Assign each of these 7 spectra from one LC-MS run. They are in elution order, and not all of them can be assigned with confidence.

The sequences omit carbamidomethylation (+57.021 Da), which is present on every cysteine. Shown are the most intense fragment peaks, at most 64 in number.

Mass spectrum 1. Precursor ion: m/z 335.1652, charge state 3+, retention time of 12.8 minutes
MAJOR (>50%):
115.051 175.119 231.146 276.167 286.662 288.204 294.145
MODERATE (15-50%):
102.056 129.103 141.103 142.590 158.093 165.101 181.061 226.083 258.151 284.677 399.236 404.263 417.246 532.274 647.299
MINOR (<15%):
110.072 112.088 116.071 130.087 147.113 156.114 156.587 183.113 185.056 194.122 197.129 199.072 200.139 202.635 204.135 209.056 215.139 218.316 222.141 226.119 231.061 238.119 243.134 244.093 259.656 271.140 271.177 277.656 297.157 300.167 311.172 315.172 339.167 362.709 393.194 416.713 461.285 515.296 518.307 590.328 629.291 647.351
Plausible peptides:
1. NK(+114.04)DDELR - 0.90
2. LGWDDELR - 0.05
The evidence is split between these peptides.
Error: +0.7 ppm; Bonds covered: 5 of 6; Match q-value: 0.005; Taxon: Homo sapiens
Labelled peaks (top candidate): {"y1": 175.119, "y2": 288.204, "y3": 417.246, "y4": 532.274, "y5": 647.299, "y1-17": 158.093, "y2-17": 271.177, "y3-18": 399.236, "y5-18": 629.291, "imm. E": 102.056, "imm. R-17": 112.088}

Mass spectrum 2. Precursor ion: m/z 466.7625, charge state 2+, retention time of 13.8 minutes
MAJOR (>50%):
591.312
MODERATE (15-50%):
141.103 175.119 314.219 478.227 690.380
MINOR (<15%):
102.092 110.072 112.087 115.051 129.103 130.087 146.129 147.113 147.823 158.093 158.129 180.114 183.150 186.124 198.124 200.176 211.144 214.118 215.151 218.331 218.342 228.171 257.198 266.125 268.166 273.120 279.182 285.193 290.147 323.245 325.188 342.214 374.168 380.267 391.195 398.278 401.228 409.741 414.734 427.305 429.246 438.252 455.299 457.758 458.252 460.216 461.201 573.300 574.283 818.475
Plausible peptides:
1. K(+114.04)VLSTDR - 0.95
Error: +1.9 ppm; Bonds covered: 6 of 6; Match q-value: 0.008; Taxon: Homo sapiens
Labelled peaks: {"y1": 175.119, "y2": 290.147, "y3": 391.195, "y4": 478.227, "y5": 591.312, "y6": 690.380, "b2": 342.214, "b3": 455.299, "y1-17": 158.093, "y2-17": 273.120, "y3-17": 374.168, "y4-18": 460.216, "y4-17": 461.201, "y5-18": 573.300, "y5-17": 574.283, "b2-17": 325.188, "a1": 215.151, "a2": 314.219, "a3": 427.305, "p-18^2": 457.758, "p-17^2": 458.252, "imm. R-17": 112.087}

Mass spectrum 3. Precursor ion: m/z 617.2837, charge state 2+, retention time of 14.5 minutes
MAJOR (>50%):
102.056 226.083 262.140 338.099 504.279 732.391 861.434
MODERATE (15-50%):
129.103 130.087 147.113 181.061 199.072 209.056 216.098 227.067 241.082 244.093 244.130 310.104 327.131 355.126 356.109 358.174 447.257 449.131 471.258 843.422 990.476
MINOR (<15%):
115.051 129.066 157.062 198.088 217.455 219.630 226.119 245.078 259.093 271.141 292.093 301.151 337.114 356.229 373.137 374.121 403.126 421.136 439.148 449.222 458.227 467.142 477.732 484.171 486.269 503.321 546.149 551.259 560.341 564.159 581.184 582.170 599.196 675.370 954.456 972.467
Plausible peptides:
1. ENEEDLK(+114.04)DK - 0.95
Error: +0.6 ppm; Bonds covered: 6 of 8; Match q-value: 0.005; Taxon: Homo sapiens
Labelled peaks: {"y1": 147.113, "y2": 262.140, "y3": 504.279, "y5": 732.391, "y6": 861.434, "y7": 990.476, "b2": 244.093, "b3": 373.137, "y1-18": 129.103, "y1-17": 130.087, "y2-18": 244.130, "y3-18": 486.269, "y6-18": 843.422, "y7-18": 972.467, "b2-18": 226.083, "b2-17": 227.067, "b3-18": 355.126, "b3-17": 356.109, "b4-18": 484.171, "b5-18": 599.196, "a1": 102.056, "a2": 216.098, "int(EE-18)": 241.082, "int(ED)": 245.078, "int(EE)": 259.093, "int(LK(+114.04))": 356.229, "int(K(+114.04)D)": 358.174, "int(EED)": 374.121, "int(DLK(+114.04))": 471.258}

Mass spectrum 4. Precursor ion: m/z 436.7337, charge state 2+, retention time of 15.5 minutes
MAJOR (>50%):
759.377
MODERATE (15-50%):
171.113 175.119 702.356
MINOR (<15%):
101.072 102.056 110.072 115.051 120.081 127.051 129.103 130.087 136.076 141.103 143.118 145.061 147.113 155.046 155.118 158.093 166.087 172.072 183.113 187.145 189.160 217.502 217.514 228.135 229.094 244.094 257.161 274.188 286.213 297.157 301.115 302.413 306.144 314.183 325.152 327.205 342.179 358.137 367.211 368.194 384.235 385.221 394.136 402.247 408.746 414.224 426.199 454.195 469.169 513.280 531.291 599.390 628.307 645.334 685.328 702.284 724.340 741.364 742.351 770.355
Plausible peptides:
1. LGGGGDLGAR - 0.80
Labelled peaks: {"y1": 175.119, "y5": 531.291, "y7": 645.334, "y8": 702.356, "y9": 759.377, "b2": 171.113, "b3": 228.135, "b5": 342.179, "y1-17": 158.093, "y5-18": 513.280, "y7-17": 628.307, "y8-17": 685.328, "y9-18": 741.364, "y9-17": 742.351, "a2": 143.118, "a5": 314.183, "int(GG)": 115.051, "int(GGG)": 172.072, "int(GGGG)": 229.094}

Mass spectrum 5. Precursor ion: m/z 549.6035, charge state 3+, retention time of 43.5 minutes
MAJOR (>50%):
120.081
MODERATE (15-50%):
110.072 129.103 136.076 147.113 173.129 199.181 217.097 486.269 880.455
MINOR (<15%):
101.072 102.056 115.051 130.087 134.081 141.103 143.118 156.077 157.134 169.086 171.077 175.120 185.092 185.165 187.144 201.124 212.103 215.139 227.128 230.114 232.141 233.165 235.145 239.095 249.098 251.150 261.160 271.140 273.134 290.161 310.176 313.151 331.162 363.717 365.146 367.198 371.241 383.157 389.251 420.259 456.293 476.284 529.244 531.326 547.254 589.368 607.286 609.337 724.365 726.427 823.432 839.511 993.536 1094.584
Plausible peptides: not identified

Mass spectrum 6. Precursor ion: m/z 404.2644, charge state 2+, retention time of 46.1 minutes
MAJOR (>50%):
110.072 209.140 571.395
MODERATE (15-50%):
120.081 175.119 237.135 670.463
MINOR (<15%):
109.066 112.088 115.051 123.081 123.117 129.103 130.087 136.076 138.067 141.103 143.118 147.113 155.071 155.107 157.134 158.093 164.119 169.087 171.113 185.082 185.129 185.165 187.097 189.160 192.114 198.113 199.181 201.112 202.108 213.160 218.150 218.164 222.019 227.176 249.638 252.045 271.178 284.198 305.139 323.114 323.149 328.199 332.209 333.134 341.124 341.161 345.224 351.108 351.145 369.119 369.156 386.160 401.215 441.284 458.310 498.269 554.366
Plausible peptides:
1. HVLLGLR - 0.90
Error: +2.0 ppm; Bonds covered: 5 of 6; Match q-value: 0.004; Taxon: Homo sapiens
Labelled peaks: {"y1": 175.119, "y3": 345.224, "y4": 458.310, "y5": 571.395, "y6": 670.463, "b2": 237.135, "y1-17": 158.093, "y2-17": 271.178, "y3-17": 328.199, "y4-17": 441.284, "y5-17": 554.366, "b3-18": 332.209, "a2": 209.140, "int(LG-28)": 143.118, "int(LG)": 171.113, "int(VL-28)": 185.165, "int(LL-28)": 199.181, "int(VL)": 213.160, "int(LL)": 227.176, "int(LLG)": 284.198, "imm. H": 110.072, "imm. R-17": 112.088}

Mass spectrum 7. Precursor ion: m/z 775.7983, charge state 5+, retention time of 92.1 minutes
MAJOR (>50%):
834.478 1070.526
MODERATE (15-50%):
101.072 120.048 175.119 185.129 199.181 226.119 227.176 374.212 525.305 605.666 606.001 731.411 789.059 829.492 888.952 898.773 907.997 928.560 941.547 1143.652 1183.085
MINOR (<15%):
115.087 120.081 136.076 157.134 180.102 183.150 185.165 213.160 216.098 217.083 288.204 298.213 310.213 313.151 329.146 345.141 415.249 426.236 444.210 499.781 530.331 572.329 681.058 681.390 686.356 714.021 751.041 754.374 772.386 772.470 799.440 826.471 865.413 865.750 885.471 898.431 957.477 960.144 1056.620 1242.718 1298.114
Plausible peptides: not identified

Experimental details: Sample organism: Homo sapiens. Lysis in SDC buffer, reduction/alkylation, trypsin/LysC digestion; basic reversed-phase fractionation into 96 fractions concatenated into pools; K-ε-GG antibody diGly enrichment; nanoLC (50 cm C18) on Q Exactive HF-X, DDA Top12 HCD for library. Sample conditions: strain: U2OS; material: cells; treatment: MG132 (proteasome inhibitor); dose: 10 µM; time: 4 h; medium: DMEM with 10% fetal bovine serum; extract: diGly (K-ε-GG) antibody enrichment; fraction: pool P2. Cleavage enzyme: trypsin. Method used for fragmentation: HCD.